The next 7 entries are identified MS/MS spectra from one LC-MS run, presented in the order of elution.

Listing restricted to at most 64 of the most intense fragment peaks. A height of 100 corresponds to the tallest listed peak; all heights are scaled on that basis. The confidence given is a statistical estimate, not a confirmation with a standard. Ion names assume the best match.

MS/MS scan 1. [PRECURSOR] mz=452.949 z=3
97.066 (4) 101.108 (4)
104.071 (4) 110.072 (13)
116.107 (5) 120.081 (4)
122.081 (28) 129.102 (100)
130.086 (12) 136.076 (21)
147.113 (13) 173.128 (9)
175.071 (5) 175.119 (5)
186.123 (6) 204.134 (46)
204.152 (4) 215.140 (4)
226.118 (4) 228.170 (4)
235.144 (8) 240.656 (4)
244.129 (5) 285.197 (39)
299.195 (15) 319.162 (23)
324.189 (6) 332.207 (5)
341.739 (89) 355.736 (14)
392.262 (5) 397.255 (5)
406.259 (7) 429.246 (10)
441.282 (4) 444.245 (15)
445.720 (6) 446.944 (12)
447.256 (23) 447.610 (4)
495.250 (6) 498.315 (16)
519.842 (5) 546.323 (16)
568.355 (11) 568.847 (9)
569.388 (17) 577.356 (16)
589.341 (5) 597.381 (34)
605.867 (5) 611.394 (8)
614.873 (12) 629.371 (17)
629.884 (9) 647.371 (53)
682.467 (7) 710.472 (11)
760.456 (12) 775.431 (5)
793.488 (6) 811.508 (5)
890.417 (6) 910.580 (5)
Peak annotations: y1 at 147.113, y2 at 204.134, y3 at 319.162, y4 at 447.256, y5 at 546.323, y6 at 647.371, y6²⁺ at 324.189, y7 at 760.456, b5 at 498.315, b6 at 597.381, b6²⁺ at 299.195, b7 at 710.472, b7²⁺ at 355.736, b8 at 811.508, b8²⁺ at 406.259, b9 at 910.580, b10²⁺ at 519.842, b11²⁺ at 577.356, b12²⁺ at 605.867, y1-NH3 at 130.086, y2-H2O at 186.123, y4-H2O at 429.246, b5-H2O²⁺ at 240.656, b8-H2O²⁺ at 397.255, b11-H2O²⁺ at 568.355, b11-NH3²⁺ at 568.847, a2 at 129.102, a6 at 569.388, a7 at 682.467, parent-H2O³⁺ at 446.944, internal-IT at 215.140, internal-VK at 228.170, internal-KD at 244.129, internal-TVKD at 444.245, imm K at 101.108
Top hit: VGRKGVITVKDGK (prob. 99%)
Formula: C59H109N19O17; Calculated monoisotopic mass: 1355.8249 Da; Matched intensity: 62%; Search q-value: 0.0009; From protein: 60 kDa heat shock protein, mitochondrial (HSPD1, P10809); Protein positions: 193-205; Taxon: Homo sapiens; Order not fixed by the main ion series: V1-G5

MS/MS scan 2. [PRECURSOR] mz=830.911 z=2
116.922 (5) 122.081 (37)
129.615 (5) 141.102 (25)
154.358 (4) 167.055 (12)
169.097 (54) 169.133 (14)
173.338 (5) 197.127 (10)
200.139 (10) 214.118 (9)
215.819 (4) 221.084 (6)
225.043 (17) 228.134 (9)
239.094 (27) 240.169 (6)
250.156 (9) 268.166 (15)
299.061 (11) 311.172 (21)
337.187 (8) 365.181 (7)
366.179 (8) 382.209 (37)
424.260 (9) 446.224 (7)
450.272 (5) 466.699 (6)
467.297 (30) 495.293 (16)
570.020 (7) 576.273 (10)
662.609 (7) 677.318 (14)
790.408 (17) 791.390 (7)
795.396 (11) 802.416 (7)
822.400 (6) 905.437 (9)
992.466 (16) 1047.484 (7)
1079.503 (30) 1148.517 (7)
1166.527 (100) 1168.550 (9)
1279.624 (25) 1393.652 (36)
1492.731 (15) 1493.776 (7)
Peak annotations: y5 at 576.273, y6 at 677.318, y7 at 790.408, y8 at 905.437, y9 at 992.466, y10 at 1079.503, y11 at 1166.527, y12 at 1279.624, y13 at 1393.652, y14 at 1492.731, y15²⁺ at 795.396, b2 at 169.097, b3 at 268.166, b4 at 382.209, b5 at 495.293, y11-H2O at 1148.517, b3-H2O at 250.156, b4-NH3 at 365.181, a2 at 141.102, a3 at 240.169, a5 at 467.297, parent-NH3²⁺ at 822.400, internal-PV-CO at 169.133, internal-PV at 197.127, internal-NI-CO at 200.139, internal-VN at 214.118, internal-NI at 228.134, internal-PVN at 311.172
Top hit: APVNISSSDLTGRQDT (prob. 99%)
Formula: C67H113N21O28; Calculated monoisotopic mass: 1659.8064 Da; Matched intensity: 71%; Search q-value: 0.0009; From protein: Casein kinase I isoform delta (CSNK1D, P48730); Protein positions: 377-392; Taxon: Homo sapiens; Order not fixed by the main ion series: G12-T16

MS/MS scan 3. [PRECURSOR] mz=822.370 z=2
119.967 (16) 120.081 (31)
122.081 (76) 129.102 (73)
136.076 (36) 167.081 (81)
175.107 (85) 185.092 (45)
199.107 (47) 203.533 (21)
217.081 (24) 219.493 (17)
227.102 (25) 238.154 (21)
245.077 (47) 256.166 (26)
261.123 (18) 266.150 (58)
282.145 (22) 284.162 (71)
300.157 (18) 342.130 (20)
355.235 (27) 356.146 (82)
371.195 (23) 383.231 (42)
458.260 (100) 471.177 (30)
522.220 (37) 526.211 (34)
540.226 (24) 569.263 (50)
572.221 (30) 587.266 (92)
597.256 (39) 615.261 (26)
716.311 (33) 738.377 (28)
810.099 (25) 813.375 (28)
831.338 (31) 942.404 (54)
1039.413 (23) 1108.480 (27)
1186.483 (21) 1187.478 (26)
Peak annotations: y2 at 175.107, y5 at 458.260, b2 at 245.077, b3 at 342.130, b6 at 615.261, b7 at 716.311, b8 at 831.338, b11 at 1186.483, y3-H2O at 256.166, b5-H2O at 526.211, b6-H2O at 597.256, b10-H2O at 1039.413, a2 at 217.081, a6 at 587.266, parent-H2O²⁺ at 813.375, internal-PSV-H2O at 266.150, internal-PTT-H2O at 282.145, internal-PSV at 284.162, internal-PTT at 300.157, internal-PEE at 356.146, internal-PTTA at 371.195, internal-PSVV at 383.231, b11 M+1 at 1187.478
Top hit: DEPTTATDPEEPSVVG (prob. 90%)
Formula: C68H106N16O31; Calculated monoisotopic mass: 1642.7210 Da; Matched intensity: 54%; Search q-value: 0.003; From protein: NEDD4-like E3 ubiquitin-protein ligase WWP2 (WWP2, O00308); Protein positions: 237-252; Taxon: Homo sapiens; Order not fixed by the main ion series: D1-E2, T4-A6, P9-E11, P12-V14, V15-G16

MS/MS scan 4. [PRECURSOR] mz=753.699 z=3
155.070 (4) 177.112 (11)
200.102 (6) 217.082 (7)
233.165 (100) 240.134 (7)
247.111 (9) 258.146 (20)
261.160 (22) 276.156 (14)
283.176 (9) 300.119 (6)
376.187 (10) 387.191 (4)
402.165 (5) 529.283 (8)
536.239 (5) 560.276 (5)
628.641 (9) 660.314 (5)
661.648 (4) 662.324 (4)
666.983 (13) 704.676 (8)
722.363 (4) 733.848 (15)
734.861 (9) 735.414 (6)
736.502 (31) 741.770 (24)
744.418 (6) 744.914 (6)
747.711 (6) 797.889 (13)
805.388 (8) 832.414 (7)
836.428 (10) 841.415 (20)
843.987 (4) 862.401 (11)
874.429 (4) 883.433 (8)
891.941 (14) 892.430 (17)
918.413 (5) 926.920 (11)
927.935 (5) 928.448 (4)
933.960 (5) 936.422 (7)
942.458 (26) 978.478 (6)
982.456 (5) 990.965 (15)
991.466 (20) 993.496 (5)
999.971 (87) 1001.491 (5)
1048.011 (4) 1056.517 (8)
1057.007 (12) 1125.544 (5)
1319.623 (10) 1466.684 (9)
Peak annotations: y2 at 276.156, y4 at 536.239, y9 at 1125.544, y11 at 1319.623, y11²⁺ at 660.314, y12 at 1466.684, y12²⁺ at 733.848, y13²⁺ at 797.889, y14²⁺ at 841.415, y15²⁺ at 891.941, y16²⁺ at 942.458, y16³⁺ at 628.641, y17²⁺ at 999.971, y17³⁺ at 666.983, y18²⁺ at 1056.517, y18³⁺ at 704.676, b2 at 261.160, b3 at 376.187, b18²⁺ at 1057.007, y2-H2O at 258.146, y3-H2O at 387.191, y14-H2O²⁺ at 832.414, y15-NH3²⁺ at 883.433, y17-H2O²⁺ at 990.965, y17-NH3²⁺ at 991.466, y18-NH3²⁺ at 1048.011, b5-H2O at 560.276, a2 at 233.165, internal-DT at 217.082
Top hit: FIDTTSKFGHGRFQTMEEK (prob. 99%)
Formula: C100H151N27O31S; Calculated monoisotopic mass: 2258.0790 Da; Matched intensity: 64%; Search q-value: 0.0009; From protein: Large ribosomal subunit protein uL3 (RPL3, P39023); Protein positions: 367-385; Taxon: Homo sapiens; Order not fixed by the main ion series: G9-H10, G11-T15, M16-E17

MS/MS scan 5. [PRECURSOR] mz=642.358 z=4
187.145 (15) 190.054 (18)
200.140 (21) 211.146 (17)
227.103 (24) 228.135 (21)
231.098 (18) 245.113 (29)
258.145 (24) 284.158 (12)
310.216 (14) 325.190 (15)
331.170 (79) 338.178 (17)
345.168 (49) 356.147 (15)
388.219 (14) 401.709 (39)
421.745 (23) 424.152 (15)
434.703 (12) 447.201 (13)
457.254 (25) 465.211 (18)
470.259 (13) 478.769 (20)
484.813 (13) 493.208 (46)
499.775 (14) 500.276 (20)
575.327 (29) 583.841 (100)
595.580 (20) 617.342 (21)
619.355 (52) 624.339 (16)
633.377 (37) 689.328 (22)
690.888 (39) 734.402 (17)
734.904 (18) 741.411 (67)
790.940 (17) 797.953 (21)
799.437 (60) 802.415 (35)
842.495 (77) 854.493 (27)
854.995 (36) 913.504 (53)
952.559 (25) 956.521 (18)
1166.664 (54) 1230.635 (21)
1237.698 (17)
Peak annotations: y5 at 617.342, y7 at 842.495, y7²⁺ at 421.745, y8 at 956.521, y8²⁺ at 478.769, y10 at 1166.664, y10²⁺ at 583.841, y11 at 1237.698, y11²⁺ at 619.355, y13²⁺ at 734.402, y14²⁺ at 790.940, y17²⁺ at 952.559, y21³⁺ at 799.437, y2-H2O at 258.145, y8-NH3²⁺ at 470.259, y10-NH3²⁺ at 575.327, internal-PLN at 325.190, internal-PEE at 356.147, internal-PEEH at 493.208, y13²⁺ M+1 at 734.904
Top hit: VAPEEHPILLTEAPLNPKANREK (prob. 90%)
Formula: C114H188N32O35; Calculated monoisotopic mass: 2565.3915 Da; Matched intensity: 42%; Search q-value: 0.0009; Order not fixed by the main ion series: V1-A2, P3-H6, P7-L9, T11-E12, P14-L15, P17-K18, A19-K23

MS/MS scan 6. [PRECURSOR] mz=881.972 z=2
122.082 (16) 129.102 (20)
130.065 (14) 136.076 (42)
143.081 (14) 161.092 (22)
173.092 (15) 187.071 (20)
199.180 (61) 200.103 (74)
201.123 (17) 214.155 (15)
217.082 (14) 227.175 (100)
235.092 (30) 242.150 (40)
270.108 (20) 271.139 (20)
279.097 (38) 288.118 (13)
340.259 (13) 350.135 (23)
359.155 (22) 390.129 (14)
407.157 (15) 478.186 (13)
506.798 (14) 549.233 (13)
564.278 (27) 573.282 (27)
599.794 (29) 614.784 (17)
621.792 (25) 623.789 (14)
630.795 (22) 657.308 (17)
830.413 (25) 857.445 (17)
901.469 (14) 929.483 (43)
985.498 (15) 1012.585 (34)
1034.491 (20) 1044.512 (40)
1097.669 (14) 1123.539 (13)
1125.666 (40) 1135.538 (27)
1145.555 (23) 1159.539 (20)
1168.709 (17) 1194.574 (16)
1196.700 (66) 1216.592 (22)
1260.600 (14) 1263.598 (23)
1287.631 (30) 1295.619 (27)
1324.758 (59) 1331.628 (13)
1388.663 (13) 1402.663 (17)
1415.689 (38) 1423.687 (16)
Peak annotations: y2 at 161.092, y10 at 1123.539, y11 at 1194.574, y12 at 1295.619, y13 at 1423.687, b2 at 227.175, b3 at 340.259, b9 at 1012.585, b9²⁺ at 506.798, b10 at 1125.666, b11 at 1196.700, b12 at 1324.758, y2-H2O at 143.081, y5-H2O at 549.233, a2 at 199.180, a10 at 1097.669, a11 at 1168.709, internal-YDA at 350.135, internal-QYD at 407.157, imm Y at 136.076
Top hit: LLIQTATRDLAQYDAA (prob. 99%)
Formula: C77H127N21O26; Calculated monoisotopic mass: 1761.9261 Da; Matched intensity: 38%; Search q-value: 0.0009; From protein: Nucleobindin-1 (NUCB1, Q02818); Protein positions: 156-171; Taxon: Homo sapiens; Order not fixed by the main ion series: T7-D9, Y13-D14

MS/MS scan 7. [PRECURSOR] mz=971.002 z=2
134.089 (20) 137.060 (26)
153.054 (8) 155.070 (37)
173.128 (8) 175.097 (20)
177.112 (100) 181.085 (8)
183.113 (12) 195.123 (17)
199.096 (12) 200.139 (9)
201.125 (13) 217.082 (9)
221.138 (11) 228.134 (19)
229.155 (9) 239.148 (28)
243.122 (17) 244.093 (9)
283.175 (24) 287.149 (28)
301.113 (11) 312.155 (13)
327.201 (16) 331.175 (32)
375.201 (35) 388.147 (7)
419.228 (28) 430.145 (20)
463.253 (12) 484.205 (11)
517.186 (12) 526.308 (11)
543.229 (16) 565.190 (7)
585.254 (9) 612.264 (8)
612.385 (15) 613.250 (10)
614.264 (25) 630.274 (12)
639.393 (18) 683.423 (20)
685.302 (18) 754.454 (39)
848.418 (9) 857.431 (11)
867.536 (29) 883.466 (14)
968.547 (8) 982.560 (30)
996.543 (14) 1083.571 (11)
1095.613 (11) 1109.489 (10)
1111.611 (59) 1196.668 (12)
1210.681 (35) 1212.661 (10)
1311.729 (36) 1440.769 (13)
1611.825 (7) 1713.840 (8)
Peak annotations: y2 at 229.155, y5 at 612.385, y6 at 683.423, y7 at 754.454, y8 at 867.536, y9 at 982.560, y10 at 1111.611, y11 at 1210.681, y12 at 1311.729, y13 at 1440.769, y15 at 1611.825, b2 at 201.125, b6 at 630.274, b2-H2O at 183.113, b3-H2O at 312.155, b5-NH3 at 484.205, b6-H2O at 612.264, b6-NH3 at 613.250, b16-NH3²⁺ at 848.418, a2 at 173.128, internal-EGN at 301.113, internal-SEGN at 388.147
Top hit: ISEGNETVEDIAARLNIP (prob. 99%)
Formula: C82H137N23O31; Calculated monoisotopic mass: 1939.9851 Da; Matched intensity: 35%; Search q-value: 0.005; Order not fixed by the main ion series: I1-S2, G4-N5, R14-N16, I17-P18

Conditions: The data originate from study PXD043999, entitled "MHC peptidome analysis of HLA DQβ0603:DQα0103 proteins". The sample comes from Homo sapiens. The sample: material: EBV-transformed B cell line, HLA-DQ peptidome. No protease was used to prepare these peptides. Spectra were acquired by HCD fragmentation; the instrument was Q Exactive.